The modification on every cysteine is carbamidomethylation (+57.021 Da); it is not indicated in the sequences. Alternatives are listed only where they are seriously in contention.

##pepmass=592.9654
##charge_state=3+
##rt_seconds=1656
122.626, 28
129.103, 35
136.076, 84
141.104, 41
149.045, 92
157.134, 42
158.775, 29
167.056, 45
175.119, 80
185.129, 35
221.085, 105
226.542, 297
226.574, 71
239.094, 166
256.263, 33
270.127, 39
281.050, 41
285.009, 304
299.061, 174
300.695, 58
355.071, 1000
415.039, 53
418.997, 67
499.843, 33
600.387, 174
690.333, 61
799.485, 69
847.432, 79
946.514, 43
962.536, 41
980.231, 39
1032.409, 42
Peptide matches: {"QWYEAHYAQPVTKR": "highly likely"}
Chemical formula: C82H117N23O22 | Share of listed intensity explained: 16% | Backbone bonds with an ion: 4 of 13 | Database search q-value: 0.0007 | Observed mass: 1775.874 Da | Residues the ladder does not order: Q1-H6, A8-Q9, P10-K13
Annotation: 600.387 y5; 136.076 Imm-Y; 175.119 y1; 799.485 y7; 300.695 y5++; 1032.409 b8-NH3; 962.536 y8

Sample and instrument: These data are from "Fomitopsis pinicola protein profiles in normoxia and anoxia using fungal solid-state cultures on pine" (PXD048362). In terms of species, the sample is from Fomitopsis pinicola. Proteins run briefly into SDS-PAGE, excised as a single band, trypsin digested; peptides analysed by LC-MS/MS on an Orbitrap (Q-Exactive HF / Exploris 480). Enzyme: trypsin. The instrument in this experiment was Orbitrap Exploris 480.